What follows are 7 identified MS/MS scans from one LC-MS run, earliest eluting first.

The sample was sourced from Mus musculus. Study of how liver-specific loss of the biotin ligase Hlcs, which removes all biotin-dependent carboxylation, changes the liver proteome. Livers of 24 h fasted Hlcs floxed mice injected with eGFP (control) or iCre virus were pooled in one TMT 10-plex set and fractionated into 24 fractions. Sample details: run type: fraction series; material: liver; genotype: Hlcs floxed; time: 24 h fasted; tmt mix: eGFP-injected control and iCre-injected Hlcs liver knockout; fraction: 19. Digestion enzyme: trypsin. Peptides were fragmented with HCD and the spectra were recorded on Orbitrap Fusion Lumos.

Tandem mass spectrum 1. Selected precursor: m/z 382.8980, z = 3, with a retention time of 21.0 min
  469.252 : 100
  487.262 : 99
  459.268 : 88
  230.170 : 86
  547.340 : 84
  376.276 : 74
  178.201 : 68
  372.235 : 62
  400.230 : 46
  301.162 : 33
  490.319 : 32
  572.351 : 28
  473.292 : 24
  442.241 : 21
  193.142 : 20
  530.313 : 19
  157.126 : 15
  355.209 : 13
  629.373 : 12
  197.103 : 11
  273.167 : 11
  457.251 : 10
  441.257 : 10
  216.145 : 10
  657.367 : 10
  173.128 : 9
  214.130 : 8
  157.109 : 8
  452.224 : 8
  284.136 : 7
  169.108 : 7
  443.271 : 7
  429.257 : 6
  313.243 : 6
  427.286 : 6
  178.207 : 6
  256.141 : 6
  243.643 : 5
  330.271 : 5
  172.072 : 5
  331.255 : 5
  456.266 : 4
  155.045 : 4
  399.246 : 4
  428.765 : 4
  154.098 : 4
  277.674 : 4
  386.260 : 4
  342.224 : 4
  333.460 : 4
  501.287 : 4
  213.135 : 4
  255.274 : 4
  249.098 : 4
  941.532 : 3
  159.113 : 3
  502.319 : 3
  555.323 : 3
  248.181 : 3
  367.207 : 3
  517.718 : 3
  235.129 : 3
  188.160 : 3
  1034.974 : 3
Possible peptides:
1. RGSVSLGNK(tmt) 99%
Mods: a TMT 6/10/11-plex tag on K9
Monoisotopic mass: 1145.6720 Da
Intensity explained: 69%
Bond coverage: 7 of 8
Source protein: Sorbitol dehydrogenase (Sord, Q64442)
Order taken from the database: R1-G2
What each peak is:
  469.252 : 100 = b5-H2O
  487.262 : 99 = b5
  459.268 : 88 = a5
  230.170 : 86 = tag ion
  547.340 : 84 = y3
  376.276 : 74 = y1
  178.201 : 68 = n/a
  372.235 : 62 = a4
  400.230 : 46 = b4
  301.162 : 33 = b3
  490.319 : 32 = y2
  572.351 : 28 = n/a
  473.292 : 24 = y2-NH3
  442.241 : 21 = n/a
  193.142 : 20 = n/a
  530.313 : 19 = y3-NH3
  157.126 : 15 = n/a
  355.209 : 13 = n/a
  629.373 : 12 = a7
  197.103 : 11 = b2-NH3
  273.167 : 11 = a3
  457.251 : 10 = n/a
  441.257 : 10 = n/a
  216.145 : 10 = n/a
  657.367 : 10 = b7
  173.128 : 9 = n/a
  214.130 : 8 = b2
  157.109 : 8 = n/a
  452.224 : 8 = n/a
  284.136 : 7 = b3-NH3
  169.108 : 7 = n/a
  443.271 : 7 = n/a
  429.257 : 6 = n/a
  313.243 : 6 = n/a
  427.286 : 6 = n/a
  178.207 : 6 = n/a
  256.141 : 6 = n/a
  243.643 : 5 = n/a
  330.271 : 5 = n/a
  172.072 : 5 = int GN
  331.255 : 5 = n/a
  456.266 : 4 = n/a
  155.045 : 4 = n/a
  399.246 : 4 = n/a
  428.765 : 4 = n/a
  154.098 : 4 = n/a
  277.674 : 4 = n/a
  386.260 : 4 = n/a
  342.224 : 4 = n/a
  333.460 : 4 = n/a
  501.287 : 4 = n/a
  213.135 : 4 = n/a
  255.274 : 4 = n/a
  249.098 : 4 = n/a
  941.532 : 3 = n/a
  159.113 : 3 = n/a
  502.319 : 3 = n/a
  555.323 : 3 = n/a
  248.181 : 3 = n/a
  367.207 : 3 = n/a
  517.718 : 3 = n/a
  235.129 : 3 = b5-H2O++
  188.160 : 3 = n/a
  1034.974 : 3 = n/a

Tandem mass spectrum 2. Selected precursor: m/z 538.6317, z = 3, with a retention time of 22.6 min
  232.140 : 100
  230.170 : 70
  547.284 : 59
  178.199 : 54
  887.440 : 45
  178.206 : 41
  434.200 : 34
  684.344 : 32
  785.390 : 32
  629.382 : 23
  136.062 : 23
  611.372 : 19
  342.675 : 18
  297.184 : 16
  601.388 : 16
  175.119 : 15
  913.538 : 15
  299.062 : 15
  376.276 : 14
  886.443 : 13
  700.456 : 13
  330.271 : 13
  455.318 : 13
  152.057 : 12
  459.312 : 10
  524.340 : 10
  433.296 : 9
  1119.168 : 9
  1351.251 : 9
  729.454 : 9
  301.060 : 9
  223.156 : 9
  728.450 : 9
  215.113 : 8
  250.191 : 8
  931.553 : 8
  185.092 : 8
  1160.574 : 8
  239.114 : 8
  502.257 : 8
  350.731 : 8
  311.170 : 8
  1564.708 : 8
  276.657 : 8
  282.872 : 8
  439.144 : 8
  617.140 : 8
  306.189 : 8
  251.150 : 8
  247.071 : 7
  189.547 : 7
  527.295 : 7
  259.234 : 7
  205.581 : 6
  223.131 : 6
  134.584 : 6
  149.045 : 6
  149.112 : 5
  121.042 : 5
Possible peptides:
1. K(tmt)PSSVTTHLSDGR 98%
Mods: a TMT 6/10/11-plex tag on K1
Monoisotopic mass: 1612.8736 Da
Intensity explained: 55%
Bond coverage: 9 of 12
Order taken from the database: K1-P2, S10-D11
What each peak is:
  232.140 : 100 = y2
  230.170 : 70 = tag ion
  547.284 : 59 = y5
  178.199 : 54 = n/a
  887.440 : 45 = n/a
  178.206 : 41 = n/a
  434.200 : 34 = y4
  684.344 : 32 = y6
  785.390 : 32 = y7
  629.382 : 23 = b4
  136.062 : 23 = n/a
  611.372 : 19 = b4-H2O
  342.675 : 18 = y6++
  297.184 : 16 = n/a
  601.388 : 16 = a4
  175.119 : 15 = y1
  913.538 : 15 = n/a
  299.062 : 15 = n/a
  376.276 : 14 = n/a
  886.443 : 13 = y8
  700.456 : 13 = a5
  330.271 : 13 = a1
  455.318 : 13 = b2
  152.057 : 12 = n/a
  459.312 : 10 = n/a
  524.340 : 10 = b3-H2O
  433.296 : 9 = n/a
  1119.168 : 9 = n/a
  1351.251 : 9 = n/a
  729.454 : 9 = n/a
  301.060 : 9 = n/a
  223.156 : 9 = int HL-CO
  728.450 : 9 = b5
  215.113 : 8 = y2-NH3
  250.191 : 8 = n/a
  931.553 : 8 = n/a
  185.092 : 8 = int PS
  1160.574 : 8 = n/a
  239.114 : 8 = int TH
  502.257 : 8 = n/a
  350.731 : 8 = n/a
  311.170 : 8 = n/a
  1564.708 : 8 = n/a
  276.657 : 8 = n/a
  282.872 : 8 = n/a
  439.144 : 8 = n/a
  617.140 : 8 = n/a
  306.189 : 8 = b4-H2O++
  251.150 : 8 = int HL
  247.071 : 7 = n/a
  189.547 : 7 = n/a
  527.295 : 7 = n/a
  259.234 : 7 = n/a
  205.581 : 6 = n/a
  223.131 : 6 = n/a
  134.584 : 6 = n/a
  149.045 : 6 = n/a
  149.112 : 5 = n/a
  121.042 : 5 = n/a

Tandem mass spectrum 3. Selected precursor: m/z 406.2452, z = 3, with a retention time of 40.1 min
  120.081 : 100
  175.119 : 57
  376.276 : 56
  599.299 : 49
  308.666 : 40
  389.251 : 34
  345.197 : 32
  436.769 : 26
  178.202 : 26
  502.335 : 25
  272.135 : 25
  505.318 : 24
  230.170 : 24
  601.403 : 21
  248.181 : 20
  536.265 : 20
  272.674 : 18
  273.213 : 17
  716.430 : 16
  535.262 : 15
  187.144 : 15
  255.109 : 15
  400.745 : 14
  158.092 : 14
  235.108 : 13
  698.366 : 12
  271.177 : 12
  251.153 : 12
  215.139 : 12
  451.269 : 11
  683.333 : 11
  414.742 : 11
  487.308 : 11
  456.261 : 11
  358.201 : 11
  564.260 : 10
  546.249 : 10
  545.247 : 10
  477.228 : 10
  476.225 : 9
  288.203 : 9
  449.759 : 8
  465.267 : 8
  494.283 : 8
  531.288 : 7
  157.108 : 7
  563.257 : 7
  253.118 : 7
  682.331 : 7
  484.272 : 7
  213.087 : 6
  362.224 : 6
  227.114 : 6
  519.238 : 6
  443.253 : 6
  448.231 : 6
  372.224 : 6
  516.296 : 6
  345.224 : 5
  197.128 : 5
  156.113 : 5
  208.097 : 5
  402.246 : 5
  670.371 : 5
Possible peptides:
1. (tmt)-N(deam)RDVITLR 99%
Mods: a TMT 6/10/11-plex tag on the N-terminus and deamidation on N1
Monoisotopic mass: 1215.7138 Da
Intensity explained: 43%
Bond coverage: 7 of 7
Source protein: START domain-containing protein 10 (Stard10, Q9JMD3)
Order taken from the database: none
What each peak is:
  120.081 : 100 = n/a
  175.119 : 57 = y1
  376.276 : 56 = n/a
  599.299 : 49 = b3-NH3
  308.666 : 40 = b3++
  389.251 : 34 = y3
  345.197 : 32 = b1
  436.769 : 26 = y7++
  178.202 : 26 = n/a
  502.335 : 25 = y4
  272.135 : 25 = n/a
  505.318 : 24 = n/a
  230.170 : 24 = tag ion
  601.403 : 21 = y5
  248.181 : 20 = n/a
  536.265 : 20 = n/a
  272.674 : 18 = n/a
  273.213 : 17 = n/a
  716.430 : 16 = y6
  535.262 : 15 = n/a
  187.144 : 15 = n/a
  255.109 : 15 = n/a
  400.745 : 14 = n/a
  158.092 : 14 = y1-NH3
  235.108 : 13 = n/a
  698.366 : 12 = b4-NH3
  271.177 : 12 = y2-NH3
  251.153 : 12 = b2++
  215.139 : 12 = n/a
  451.269 : 11 = n/a
  683.333 : 11 = n/a
  414.742 : 11 = b5++
  487.308 : 11 = n/a
  456.261 : 11 = b6-H2O++
  358.201 : 11 = b4++
  564.260 : 10 = n/a
  546.249 : 10 = n/a
  545.247 : 10 = n/a
  477.228 : 10 = n/a
  476.225 : 9 = n/a
  288.203 : 9 = y2
  449.759 : 8 = n/a
  465.267 : 8 = b6++
  494.283 : 8 = n/a
  531.288 : 7 = n/a
  157.108 : 7 = y1-H2O
  563.257 : 7 = n/a
  253.118 : 7 = n/a
  682.331 : 7 = n/a
  484.272 : 7 = b2-NH3
  213.087 : 6 = n/a
  362.224 : 6 = n/a
  227.114 : 6 = n/a
  519.238 : 6 = n/a
  443.253 : 6 = n/a
  448.231 : 6 = n/a
  372.224 : 6 = y3-NH3
  516.296 : 6 = n/a
  345.224 : 5 = n/a
  197.128 : 5 = n/a
  156.113 : 5 = n/a
  208.097 : 5 = n/a
  402.246 : 5 = n/a
  670.371 : 5 = n/a

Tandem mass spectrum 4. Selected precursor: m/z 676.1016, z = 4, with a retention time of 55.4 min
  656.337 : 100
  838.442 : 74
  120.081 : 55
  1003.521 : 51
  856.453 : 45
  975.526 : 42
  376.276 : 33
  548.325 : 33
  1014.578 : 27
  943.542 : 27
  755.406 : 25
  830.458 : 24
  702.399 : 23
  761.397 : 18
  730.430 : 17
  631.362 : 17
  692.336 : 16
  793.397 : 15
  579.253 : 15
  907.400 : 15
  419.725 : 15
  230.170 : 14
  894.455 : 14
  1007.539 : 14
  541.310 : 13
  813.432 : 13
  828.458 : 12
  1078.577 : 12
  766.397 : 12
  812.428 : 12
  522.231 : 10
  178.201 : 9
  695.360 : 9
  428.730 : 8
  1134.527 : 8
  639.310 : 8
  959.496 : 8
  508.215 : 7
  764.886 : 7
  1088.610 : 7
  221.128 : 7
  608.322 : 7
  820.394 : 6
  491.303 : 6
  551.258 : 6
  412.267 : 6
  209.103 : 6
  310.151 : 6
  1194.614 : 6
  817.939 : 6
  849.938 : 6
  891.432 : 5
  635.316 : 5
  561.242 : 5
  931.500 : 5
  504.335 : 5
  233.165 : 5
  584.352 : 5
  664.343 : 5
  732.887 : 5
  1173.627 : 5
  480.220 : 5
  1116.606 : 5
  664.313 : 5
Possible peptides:
1. RLAAEDVTFIGPDTHAIQAM(ox)GDK(tmt) 99%
Mods: oxidation on M20 and a TMT 6/10/11-plex tag on K23
Monoisotopic mass: 2700.3744 Da
Intensity explained: 82%
Bond coverage: 17 of 22
Source protein: Propionyl-CoA carboxylase alpha chain, mitochondrial (Pcca, Q91ZA3)
Order taken from the database: R1-A4, P12-T14
What each peak is:
  656.337 : 100 = b6
  838.442 : 74 = b8-H2O
  120.081 : 55 = F immonium
  1003.521 : 51 = b9
  856.453 : 45 = b8
  975.526 : 42 = a9
  376.276 : 33 = y1
  548.325 : 33 = y3
  1014.578 : 27 = y8-CH4SO
  943.542 : 27 = y7-CH4SO
  755.406 : 25 = b7
  830.458 : 24 = y6-CH4SO
  702.399 : 23 = y5-CH4SO
  761.397 : 18 = y13-CH4SO++
  730.430 : 17 = n/a
  631.362 : 17 = y4-CH4SO
  692.336 : 16 = n/a
  793.397 : 15 = y13++
  579.253 : 15 = n/a
  907.400 : 15 = n/a
  419.725 : 15 = b8-H2O++
  230.170 : 14 = tag ion
  894.455 : 14 = y6
  1007.539 : 14 = y7
  541.310 : 13 = b5
  813.432 : 13 = n/a
  828.458 : 12 = a8
  1078.577 : 12 = y8
  766.397 : 12 = y5
  812.428 : 12 = n/a
  522.231 : 10 = int PDTHA
  178.201 : 9 = n/a
  695.360 : 9 = y4
  428.730 : 8 = b8++
  1134.527 : 8 = n/a
  639.310 : 8 = b6-NH3
  959.496 : 8 = b18-H2O++
  508.215 : 7 = n/a
  764.886 : 7 = y12++
  1088.610 : 7 = a10
  221.128 : 7 = n/a
  608.322 : 7 = y9++
  820.394 : 6 = n/a
  491.303 : 6 = y2
  551.258 : 6 = n/a
  412.267 : 6 = b4
  209.103 : 6 = int HA
  310.151 : 6 = int THA
  1194.614 : 6 = n/a
  817.939 : 6 = y14-CH4SO++
  849.938 : 6 = y14++
  891.432 : 5 = n/a
  635.316 : 5 = int PDTHAI
  561.242 : 5 = n/a
  931.500 : 5 = n/a
  504.335 : 5 = n/a
  233.165 : 5 = n/a
  584.352 : 5 = n/a
  664.343 : 5 = n/a
  732.887 : 5 = y12-CH4SO++
  1173.627 : 5 = b11
  480.220 : 5 = n/a
  1116.606 : 5 = b10
  664.313 : 5 = n/a

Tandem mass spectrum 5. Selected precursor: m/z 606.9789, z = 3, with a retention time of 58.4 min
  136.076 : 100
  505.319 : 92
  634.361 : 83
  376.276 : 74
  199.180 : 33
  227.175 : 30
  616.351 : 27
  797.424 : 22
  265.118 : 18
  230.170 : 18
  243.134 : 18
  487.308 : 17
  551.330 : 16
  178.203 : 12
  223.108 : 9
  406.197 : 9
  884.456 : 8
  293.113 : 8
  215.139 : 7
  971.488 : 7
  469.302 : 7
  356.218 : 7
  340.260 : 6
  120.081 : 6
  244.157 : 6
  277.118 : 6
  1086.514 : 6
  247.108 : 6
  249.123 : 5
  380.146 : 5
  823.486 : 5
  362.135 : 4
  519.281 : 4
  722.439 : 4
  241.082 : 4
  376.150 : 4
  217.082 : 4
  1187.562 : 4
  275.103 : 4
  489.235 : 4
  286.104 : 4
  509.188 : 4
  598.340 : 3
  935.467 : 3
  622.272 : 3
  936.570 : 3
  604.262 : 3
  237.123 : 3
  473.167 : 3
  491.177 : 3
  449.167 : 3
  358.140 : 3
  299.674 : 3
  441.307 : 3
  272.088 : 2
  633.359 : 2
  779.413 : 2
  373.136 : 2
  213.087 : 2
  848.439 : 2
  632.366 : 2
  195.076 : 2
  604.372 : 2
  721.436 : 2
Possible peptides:
1. LLLEYTDSSYEEK(tmt) 99%
Mods: a TMT 6/10/11-plex tag on K13
Monoisotopic mass: 1817.9138 Da
Intensity explained: 84%
Bond coverage: 11 of 12
Order taken from the database: none
What each peak is:
  136.076 : 100 = Y immonium
  505.319 : 92 = y2
  634.361 : 83 = y3
  376.276 : 74 = y1
  199.180 : 33 = a2
  227.175 : 30 = b2
  616.351 : 27 = y3-H2O
  797.424 : 22 = y4
  265.118 : 18 = int YT
  230.170 : 18 = tag ion
  243.134 : 18 = int LE
  487.308 : 17 = y2-H2O
  551.330 : 16 = n/a
  178.203 : 12 = n/a
  223.108 : 9 = n/a
  406.197 : 9 = int LEY
  884.456 : 8 = y5
  293.113 : 8 = int EY
  215.139 : 7 = int LE-CO
  971.488 : 7 = y6
  469.302 : 7 = b4
  356.218 : 7 = int LLE
  340.260 : 6 = b3
  120.081 : 6 = n/a
  244.157 : 6 = y2-H2O++
  277.118 : 6 = n/a
  1086.514 : 6 = y7
  247.108 : 6 = int YT-H2O
  249.123 : 5 = n/a
  380.146 : 5 = int YTD
  823.486 : 5 = n/a
  362.135 : 4 = int YTD-H2O
  519.281 : 4 = int LLEY
  722.439 : 4 = n/a
  241.082 : 4 = n/a
  376.150 : 4 = n/a
  217.082 : 4 = int TD
  1187.562 : 4 = y8
  275.103 : 4 = int EY-H2O
  489.235 : 4 = n/a
  286.104 : 4 = n/a
  509.188 : 4 = int EYTD
  598.340 : 3 = n/a
  935.467 : 3 = b8
  622.272 : 3 = n/a
  936.570 : 3 = n/a
  604.262 : 3 = n/a
  237.123 : 3 = int YT-CO
  473.167 : 3 = n/a
  491.177 : 3 = n/a
  449.167 : 3 = n/a
  358.140 : 3 = n/a
  299.674 : 3 = n/a
  441.307 : 3 = a4
  272.088 : 2 = n/a
  633.359 : 2 = n/a
  779.413 : 2 = y4-H2O
  373.136 : 2 = n/a
  213.087 : 2 = n/a
  848.439 : 2 = b7
  632.366 : 2 = b5
  195.076 : 2 = n/a
  604.372 : 2 = a5
  721.436 : 2 = n/a

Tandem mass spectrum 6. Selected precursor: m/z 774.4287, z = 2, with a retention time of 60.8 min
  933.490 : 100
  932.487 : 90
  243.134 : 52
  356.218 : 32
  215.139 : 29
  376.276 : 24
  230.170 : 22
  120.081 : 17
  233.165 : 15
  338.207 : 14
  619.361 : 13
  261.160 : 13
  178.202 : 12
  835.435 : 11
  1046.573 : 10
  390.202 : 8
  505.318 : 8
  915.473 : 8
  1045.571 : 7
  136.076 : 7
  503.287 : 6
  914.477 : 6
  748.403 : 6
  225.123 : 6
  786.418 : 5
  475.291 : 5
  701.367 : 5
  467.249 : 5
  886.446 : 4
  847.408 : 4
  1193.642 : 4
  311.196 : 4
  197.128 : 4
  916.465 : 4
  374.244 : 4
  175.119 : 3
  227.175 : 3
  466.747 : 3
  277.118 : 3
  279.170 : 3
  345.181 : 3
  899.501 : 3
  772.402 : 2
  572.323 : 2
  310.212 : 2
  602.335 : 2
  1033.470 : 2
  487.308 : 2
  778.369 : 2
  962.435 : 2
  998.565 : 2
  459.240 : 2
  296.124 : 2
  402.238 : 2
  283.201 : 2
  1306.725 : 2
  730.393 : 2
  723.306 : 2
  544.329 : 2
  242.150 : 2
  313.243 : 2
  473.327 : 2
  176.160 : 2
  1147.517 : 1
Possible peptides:
1. EILFIPSENEK(tmt) 99%
Mods: a TMT 6/10/11-plex tag on K11
Monoisotopic mass: 1546.8446 Da
Intensity explained: 79%
Bond coverage: 9 of 10
Source protein: Peptide-N(4)-(N-acetyl-beta-glucosaminyl)asparagine amidase (Ngly1, Q9JI78)
Order taken from the database: E1-I2
What each peak is:
  933.490 : 100 = y6 isotope
  932.487 : 90 = y6
  243.134 : 52 = b2
  356.218 : 32 = b3
  215.139 : 29 = a2
  376.276 : 24 = y1
  230.170 : 22 = tag ion
  120.081 : 17 = F immonium
  233.165 : 15 = int LF-CO
  338.207 : 14 = b3-H2O
  619.361 : 13 = y3
  261.160 : 13 = int LF
  178.202 : 12 = n/a
  835.435 : 11 = y5
  1046.573 : 10 = n/a
  390.202 : 8 = n/a
  505.318 : 8 = y2
  915.473 : 8 = n/a
  1045.571 : 7 = y7
  136.076 : 7 = n/a
  503.287 : 6 = b4
  914.477 : 6 = y6-H2O
  748.403 : 6 = y4
  225.123 : 6 = b2-H2O
  786.418 : 5 = n/a
  475.291 : 5 = a4
  701.367 : 5 = n/a
  467.249 : 5 = n/a
  886.446 : 4 = n/a
  847.408 : 4 = n/a
  1193.642 : 4 = n/a
  311.196 : 4 = n/a
  197.128 : 4 = n/a
  916.465 : 4 = n/a
  374.244 : 4 = int ILF
  175.119 : 3 = n/a
  227.175 : 3 = int IL
  466.747 : 3 = y6++
  277.118 : 3 = n/a
  279.170 : 3 = n/a
  345.181 : 3 = n/a
  899.501 : 3 = n/a
  772.402 : 2 = n/a
  572.323 : 2 = n/a
  310.212 : 2 = n/a
  602.335 : 2 = y3-NH3
  1033.470 : 2 = n/a
  487.308 : 2 = y2-H2O
  778.369 : 2 = n/a
  962.435 : 2 = n/a
  998.565 : 2 = n/a
  459.240 : 2 = n/a
  296.124 : 2 = n/a
  402.238 : 2 = n/a
  283.201 : 2 = n/a
  1306.725 : 2 = n/a
  730.393 : 2 = y4-H2O
  723.306 : 2 = n/a
  544.329 : 2 = n/a
  242.150 : 2 = n/a
  313.243 : 2 = n/a
  473.327 : 2 = n/a
  176.160 : 2 = n/a
  1147.517 : 1 = n/a

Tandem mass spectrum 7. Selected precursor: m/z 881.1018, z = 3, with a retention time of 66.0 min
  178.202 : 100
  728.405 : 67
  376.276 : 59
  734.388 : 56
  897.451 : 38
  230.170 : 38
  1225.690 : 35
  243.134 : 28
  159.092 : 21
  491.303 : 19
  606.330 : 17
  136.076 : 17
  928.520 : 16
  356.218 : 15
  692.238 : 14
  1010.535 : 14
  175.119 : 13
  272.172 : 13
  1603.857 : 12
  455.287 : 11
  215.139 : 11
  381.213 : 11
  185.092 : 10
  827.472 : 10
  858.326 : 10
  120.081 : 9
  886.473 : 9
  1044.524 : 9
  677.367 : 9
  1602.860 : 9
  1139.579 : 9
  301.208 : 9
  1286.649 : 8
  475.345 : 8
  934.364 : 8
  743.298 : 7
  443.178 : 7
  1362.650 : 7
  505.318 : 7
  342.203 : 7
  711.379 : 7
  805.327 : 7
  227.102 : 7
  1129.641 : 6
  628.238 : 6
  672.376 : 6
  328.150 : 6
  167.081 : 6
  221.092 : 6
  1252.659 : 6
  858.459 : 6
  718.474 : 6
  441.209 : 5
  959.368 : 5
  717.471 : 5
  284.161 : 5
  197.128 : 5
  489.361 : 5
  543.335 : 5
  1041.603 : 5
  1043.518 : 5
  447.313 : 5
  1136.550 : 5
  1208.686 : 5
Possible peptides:
1. LELVVGSPASC(cam)M(ox)ELELYGADDK(tmt) 95%
Mods: carbamidomethylation on C11, oxidation on M12 and a TMT 6/10/11-plex tag on K22
Monoisotopic mass: 2640.2866 Da
Intensity explained: 40%
Bond coverage: 12 of 21
Source protein: Tubulin-folding cofactor B (Tbcb, Q9D1E6)
Order taken from the database: L1-E2, V5-E13
What each peak is:
  178.202 : 100 = n/a
  728.405 : 67 = n/a
  376.276 : 59 = y1
  734.388 : 56 = y5
  897.451 : 38 = y6
  230.170 : 38 = tag ion
  1225.690 : 35 = n/a
  243.134 : 28 = b2
  159.092 : 21 = n/a
  491.303 : 19 = y2
  606.330 : 17 = y3
  136.076 : 17 = Y immonium
  928.520 : 16 = n/a
  356.218 : 15 = b3
  692.238 : 14 = int PASC(cam)M(ox)E
  1010.535 : 14 = y7
  175.119 : 13 = n/a
  272.172 : 13 = n/a
  1603.857 : 12 = n/a
  455.287 : 11 = b4
  215.139 : 11 = a2
  381.213 : 11 = n/a
  185.092 : 10 = n/a
  827.472 : 10 = n/a
  858.326 : 10 = n/a
  120.081 : 9 = n/a
  886.473 : 9 = n/a
  1044.524 : 9 = n/a
  677.367 : 9 = y4
  1602.860 : 9 = n/a
  1139.579 : 9 = y8
  301.208 : 9 = n/a
  1286.649 : 8 = n/a
  475.345 : 8 = n/a
  934.364 : 8 = n/a
  743.298 : 7 = n/a
  443.178 : 7 = n/a
  1362.650 : 7 = n/a
  505.318 : 7 = n/a
  342.203 : 7 = int ELV
  711.379 : 7 = n/a
  805.327 : 7 = n/a
  227.102 : 7 = n/a
  1129.641 : 6 = n/a
  628.238 : 6 = n/a
  672.376 : 6 = n/a
  328.150 : 6 = n/a
  167.081 : 6 = n/a
  221.092 : 6 = n/a
  1252.659 : 6 = y9
  858.459 : 6 = n/a
  718.474 : 6 = n/a
  441.209 : 5 = n/a
  959.368 : 5 = n/a
  717.471 : 5 = n/a
  284.161 : 5 = n/a
  197.128 : 5 = n/a
  489.361 : 5 = n/a
  543.335 : 5 = n/a
  1041.603 : 5 = n/a
  1043.518 : 5 = n/a
  447.313 : 5 = n/a
  1136.550 : 5 = n/a
  1208.686 : 5 = n/a